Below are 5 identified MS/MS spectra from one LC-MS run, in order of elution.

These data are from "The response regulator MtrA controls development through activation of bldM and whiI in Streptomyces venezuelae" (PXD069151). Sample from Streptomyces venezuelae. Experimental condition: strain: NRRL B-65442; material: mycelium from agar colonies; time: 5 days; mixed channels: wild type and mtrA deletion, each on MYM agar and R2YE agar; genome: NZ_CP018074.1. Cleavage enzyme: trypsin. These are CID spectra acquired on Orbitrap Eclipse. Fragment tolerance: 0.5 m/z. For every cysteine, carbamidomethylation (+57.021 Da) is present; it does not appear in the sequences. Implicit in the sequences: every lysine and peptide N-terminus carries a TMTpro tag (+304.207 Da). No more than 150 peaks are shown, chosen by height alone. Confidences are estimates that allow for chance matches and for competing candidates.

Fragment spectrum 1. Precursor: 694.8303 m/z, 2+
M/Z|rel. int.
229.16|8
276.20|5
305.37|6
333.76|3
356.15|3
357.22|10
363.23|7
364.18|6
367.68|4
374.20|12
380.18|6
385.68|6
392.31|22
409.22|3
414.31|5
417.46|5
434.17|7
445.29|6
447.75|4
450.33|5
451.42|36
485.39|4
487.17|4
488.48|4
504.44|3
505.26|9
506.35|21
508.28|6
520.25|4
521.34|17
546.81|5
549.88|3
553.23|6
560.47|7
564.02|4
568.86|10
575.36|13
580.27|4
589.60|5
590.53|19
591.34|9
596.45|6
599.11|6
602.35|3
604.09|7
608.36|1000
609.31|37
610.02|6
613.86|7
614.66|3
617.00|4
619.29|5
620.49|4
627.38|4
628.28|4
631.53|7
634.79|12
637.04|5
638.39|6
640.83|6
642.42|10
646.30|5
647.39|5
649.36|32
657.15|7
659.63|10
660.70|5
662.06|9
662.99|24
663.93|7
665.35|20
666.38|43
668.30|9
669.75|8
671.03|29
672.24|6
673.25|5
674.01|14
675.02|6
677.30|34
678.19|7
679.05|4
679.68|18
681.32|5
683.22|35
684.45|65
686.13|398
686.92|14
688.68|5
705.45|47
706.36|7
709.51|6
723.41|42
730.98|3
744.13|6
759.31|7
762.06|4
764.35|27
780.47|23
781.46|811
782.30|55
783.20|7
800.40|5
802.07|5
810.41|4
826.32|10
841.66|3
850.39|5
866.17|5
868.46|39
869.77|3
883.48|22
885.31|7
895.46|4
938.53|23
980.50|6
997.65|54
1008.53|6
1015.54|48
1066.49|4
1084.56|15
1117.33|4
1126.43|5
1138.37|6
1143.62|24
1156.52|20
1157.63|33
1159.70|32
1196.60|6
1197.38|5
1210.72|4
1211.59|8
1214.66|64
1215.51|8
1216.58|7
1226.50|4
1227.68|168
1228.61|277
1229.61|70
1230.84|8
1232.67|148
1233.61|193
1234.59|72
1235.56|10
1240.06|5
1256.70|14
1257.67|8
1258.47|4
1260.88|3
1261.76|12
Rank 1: SNCDSFQAR - near certain
Mass error: -1.0 ppm
Bond coverage: 8 of 8
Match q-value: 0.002
Termini: one end was not made by the enzyme
Order taken from the database: none
Matched peaks: 392.31: b1; 506.35: b2; 608.36: y5; 609.31: y5 iso1; 649.36: b3-NH3; 666.38: b3; 686.13: parent-H2O++; 705.45: y6-H2O; 706.36: y6-H2O iso1; 723.41: y6; 764.35: b4-NH3; 781.46: b4; 782.30: b4 iso1; 868.46: b5; 883.48: y7; 1015.54: b6; 1143.62: b7; 1214.66: b8; 1215.51: b8 iso1

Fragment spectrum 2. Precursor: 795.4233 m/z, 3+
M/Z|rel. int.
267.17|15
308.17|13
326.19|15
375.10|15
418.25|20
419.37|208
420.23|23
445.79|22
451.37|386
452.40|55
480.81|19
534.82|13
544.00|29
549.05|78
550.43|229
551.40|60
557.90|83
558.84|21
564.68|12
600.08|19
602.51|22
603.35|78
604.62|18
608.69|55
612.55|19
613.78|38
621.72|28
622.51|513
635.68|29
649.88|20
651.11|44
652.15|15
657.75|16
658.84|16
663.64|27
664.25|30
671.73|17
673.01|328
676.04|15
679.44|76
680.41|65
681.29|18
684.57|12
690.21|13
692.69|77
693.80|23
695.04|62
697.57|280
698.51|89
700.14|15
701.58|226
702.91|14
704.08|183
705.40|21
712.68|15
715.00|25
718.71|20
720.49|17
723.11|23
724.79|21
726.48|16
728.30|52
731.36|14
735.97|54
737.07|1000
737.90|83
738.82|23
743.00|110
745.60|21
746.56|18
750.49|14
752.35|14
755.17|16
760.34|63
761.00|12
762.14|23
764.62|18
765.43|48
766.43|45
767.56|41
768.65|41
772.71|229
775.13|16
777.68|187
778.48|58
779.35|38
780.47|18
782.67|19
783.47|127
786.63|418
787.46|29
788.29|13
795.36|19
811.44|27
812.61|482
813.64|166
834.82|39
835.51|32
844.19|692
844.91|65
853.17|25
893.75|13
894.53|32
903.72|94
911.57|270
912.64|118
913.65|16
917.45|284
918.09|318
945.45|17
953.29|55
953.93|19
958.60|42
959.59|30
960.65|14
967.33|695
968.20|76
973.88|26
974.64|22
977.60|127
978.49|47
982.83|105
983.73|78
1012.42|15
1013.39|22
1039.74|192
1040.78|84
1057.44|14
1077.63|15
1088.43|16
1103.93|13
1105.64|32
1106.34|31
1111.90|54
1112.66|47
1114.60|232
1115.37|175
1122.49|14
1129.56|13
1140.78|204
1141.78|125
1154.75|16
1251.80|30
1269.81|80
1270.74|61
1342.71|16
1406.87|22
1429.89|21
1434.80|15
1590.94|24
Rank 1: NPYNPSHETGAVDFVK isolated at M+1 - near certain
Bond coverage: 13 of 15
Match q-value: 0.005
Order taken from the database: P2-Y3, P5-S6
Matched peaks: 419.37: b1; 420.23: b1 iso1; 451.37: y1; 452.40: y1 iso1; 550.43: y2; 551.40: y2 iso1; 557.90: b7++; 622.51: b8++; 635.68: y9++; 673.01: b9++; 679.44: b3; 697.57: y3; 698.51: y3 iso1; 701.58: b10++; 704.08: y10++; 737.07: b11++; 777.68: b12-H2O++; 786.63: b12++; 812.61: y4; 813.64: y4 iso1; 844.19: b13++; 853.17: y13++; 911.57: y5; 912.64: y5 iso1; 917.45: b14++; 967.33: b15++; 977.60: b6; 978.49: b6 iso1; 982.83: y6; 983.73: y6 iso1; 1039.74: y7; 1040.78: y7 iso1; 1114.60: b7; 1140.78: y8; 1141.78: y8 iso1; 1251.80: y9-H2O; 1269.81: y9; 1270.74: y9 iso1; 1406.87: y10; 1590.94: y12

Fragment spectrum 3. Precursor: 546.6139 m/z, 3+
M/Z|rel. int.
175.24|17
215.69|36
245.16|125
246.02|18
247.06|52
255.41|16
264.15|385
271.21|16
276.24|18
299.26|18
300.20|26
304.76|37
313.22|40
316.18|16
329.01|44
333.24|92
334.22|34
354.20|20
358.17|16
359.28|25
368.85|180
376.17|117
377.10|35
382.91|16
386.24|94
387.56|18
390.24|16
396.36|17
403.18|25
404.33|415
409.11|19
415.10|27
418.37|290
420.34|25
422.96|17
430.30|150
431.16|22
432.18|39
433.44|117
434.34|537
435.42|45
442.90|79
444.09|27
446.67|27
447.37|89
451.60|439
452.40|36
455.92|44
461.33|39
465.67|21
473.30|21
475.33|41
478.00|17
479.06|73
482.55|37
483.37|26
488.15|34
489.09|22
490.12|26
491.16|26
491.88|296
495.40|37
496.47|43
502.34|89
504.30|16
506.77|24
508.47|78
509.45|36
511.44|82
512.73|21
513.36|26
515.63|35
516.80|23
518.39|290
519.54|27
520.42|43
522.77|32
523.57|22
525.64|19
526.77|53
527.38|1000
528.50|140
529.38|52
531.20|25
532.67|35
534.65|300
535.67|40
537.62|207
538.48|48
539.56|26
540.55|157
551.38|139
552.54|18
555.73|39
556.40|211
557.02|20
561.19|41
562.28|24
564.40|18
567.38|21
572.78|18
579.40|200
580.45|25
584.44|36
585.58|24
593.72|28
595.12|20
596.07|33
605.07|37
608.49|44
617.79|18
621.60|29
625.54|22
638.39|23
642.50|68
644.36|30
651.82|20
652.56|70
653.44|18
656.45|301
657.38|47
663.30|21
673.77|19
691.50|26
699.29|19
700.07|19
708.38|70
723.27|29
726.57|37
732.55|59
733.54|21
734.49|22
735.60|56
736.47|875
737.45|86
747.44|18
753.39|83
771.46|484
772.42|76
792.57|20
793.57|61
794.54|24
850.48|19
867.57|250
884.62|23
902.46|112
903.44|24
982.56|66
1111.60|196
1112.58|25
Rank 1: VFGQMDEPPGTR - near certain
Mass error: -0.3 ppm
Bond coverage: 9 of 11
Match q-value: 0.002
Termini: one end was not made by the enzyme
Order taken from the database: G10-R12
Matched peaks: 264.15: y5++; 333.24: y3; 368.85: b4++; 386.24: y7++; 404.33: b1; 430.30: y4; 431.16: y4 iso1; 434.34: b5++; 451.60: y8++; 491.88: b6++; 527.38: y5; 528.50: y5 iso1; 551.38: b2; 552.54: b2 iso1; 556.40: b7++; 608.49: b3; 656.45: y6; 657.38: y6 iso1; 736.47: b4; 737.45: b4 iso1; 753.39: y7-H2O; 771.46: y7; 772.42: y7 iso1; 867.57: b5; 902.46: y8; 903.44: y8 iso1; 982.56: b6; 1111.60: b7; 1112.58: b7 iso1

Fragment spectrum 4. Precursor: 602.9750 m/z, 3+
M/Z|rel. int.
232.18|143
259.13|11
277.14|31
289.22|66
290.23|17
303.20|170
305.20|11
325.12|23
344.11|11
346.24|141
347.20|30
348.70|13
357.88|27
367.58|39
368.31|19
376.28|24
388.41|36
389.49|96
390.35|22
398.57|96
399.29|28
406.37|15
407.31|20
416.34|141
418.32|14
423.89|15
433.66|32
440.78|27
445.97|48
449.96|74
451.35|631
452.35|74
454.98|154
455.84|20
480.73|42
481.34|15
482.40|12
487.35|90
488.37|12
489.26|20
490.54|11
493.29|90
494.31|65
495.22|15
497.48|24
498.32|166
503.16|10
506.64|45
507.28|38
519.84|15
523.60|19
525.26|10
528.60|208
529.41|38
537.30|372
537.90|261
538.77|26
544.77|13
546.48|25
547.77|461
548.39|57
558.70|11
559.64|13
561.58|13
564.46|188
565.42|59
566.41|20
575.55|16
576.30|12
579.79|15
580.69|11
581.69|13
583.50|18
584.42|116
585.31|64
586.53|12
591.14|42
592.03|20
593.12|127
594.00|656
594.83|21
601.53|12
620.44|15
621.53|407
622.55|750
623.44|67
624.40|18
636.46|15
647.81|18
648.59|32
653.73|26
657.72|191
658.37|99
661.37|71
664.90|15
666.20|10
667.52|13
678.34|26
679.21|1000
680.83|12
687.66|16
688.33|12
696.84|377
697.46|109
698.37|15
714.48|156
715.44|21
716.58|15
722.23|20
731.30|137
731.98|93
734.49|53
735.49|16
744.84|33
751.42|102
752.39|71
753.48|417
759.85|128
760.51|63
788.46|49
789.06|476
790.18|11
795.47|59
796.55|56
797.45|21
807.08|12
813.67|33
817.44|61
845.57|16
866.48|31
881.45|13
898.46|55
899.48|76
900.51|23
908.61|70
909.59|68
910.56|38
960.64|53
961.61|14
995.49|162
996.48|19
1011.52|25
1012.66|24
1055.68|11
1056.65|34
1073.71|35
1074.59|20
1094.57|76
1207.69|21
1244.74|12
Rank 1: LM(+15.99)TEIFEEFGGGR isolated at M+1 - near certain
Bond coverage: 9 of 12
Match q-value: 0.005
Order taken from the database: L1-M2, T3-E4, G12-R13
Matched peaks: 232.18: y2; 289.22: y3; 346.24: y4; 376.28: y7++; 449.96: y8++; 454.98: b5++; 493.29: y5; 528.60: b6++; 537.30: a2; 593.12: b7++; 621.53: y11++; 622.55: y6; 623.44: y6 iso1; 657.72: b8++; 731.30: b9++; 751.42: y7; 759.85: b10++; 795.47: b4; 898.46: y8; 908.61: b5; 1011.52: y9

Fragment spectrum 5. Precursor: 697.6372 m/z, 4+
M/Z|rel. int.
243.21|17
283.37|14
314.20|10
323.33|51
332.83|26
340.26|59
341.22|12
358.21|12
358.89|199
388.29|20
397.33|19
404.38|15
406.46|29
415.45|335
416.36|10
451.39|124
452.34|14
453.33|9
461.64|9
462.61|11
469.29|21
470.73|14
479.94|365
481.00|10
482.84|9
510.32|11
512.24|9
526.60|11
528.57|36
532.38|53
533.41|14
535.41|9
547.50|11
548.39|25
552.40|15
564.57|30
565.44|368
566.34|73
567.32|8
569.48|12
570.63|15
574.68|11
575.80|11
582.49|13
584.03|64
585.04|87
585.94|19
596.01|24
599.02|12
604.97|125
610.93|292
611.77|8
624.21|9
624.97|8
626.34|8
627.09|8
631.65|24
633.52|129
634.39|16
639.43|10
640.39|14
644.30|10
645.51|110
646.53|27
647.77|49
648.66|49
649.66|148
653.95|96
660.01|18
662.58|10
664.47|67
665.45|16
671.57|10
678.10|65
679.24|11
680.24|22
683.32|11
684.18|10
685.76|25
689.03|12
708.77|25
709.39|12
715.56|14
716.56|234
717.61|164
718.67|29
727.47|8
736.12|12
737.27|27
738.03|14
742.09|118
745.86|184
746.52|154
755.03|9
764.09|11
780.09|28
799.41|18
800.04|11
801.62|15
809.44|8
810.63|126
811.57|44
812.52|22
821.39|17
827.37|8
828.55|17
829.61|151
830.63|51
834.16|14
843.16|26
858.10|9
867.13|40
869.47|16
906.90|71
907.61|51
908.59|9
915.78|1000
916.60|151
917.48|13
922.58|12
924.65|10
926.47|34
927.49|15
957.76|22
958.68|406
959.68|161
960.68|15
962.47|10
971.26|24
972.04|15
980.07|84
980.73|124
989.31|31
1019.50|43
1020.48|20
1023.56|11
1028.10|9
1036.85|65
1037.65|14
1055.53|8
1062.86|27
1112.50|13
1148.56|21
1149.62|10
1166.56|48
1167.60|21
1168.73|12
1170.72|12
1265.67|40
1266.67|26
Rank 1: VQIAIEPIEGGDASYEFVNK - very likely
Mass error: +7.5 ppm
Bond coverage: 14 of 19
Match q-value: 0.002
Order taken from the database: V1-Q2, G11-A13, Y15-F17
Matched peaks: 332.83: y3++; 358.89: b4++; 415.45: b5++; 451.39: y1; 452.34: y1 iso1; 479.94: b6++; 532.38: b2; 533.41: b2 iso1; 548.39: y2-NH3; 565.44: y2; 566.34: y2 iso1; 585.04: b8++; 596.01: y7++; 645.51: b3; 649.66: b9++; 664.47: y3; 665.45: y3 iso1; 678.10: b10++; 716.56: b4; 745.86: y11++; 810.63: y12++; 829.61: b5; 830.63: b5 iso1; 843.16: b14++; 867.13: y13++; 915.78: y14++; 958.68: b6; 959.68: b6 iso1; 980.07: y15++ or b16-H2O++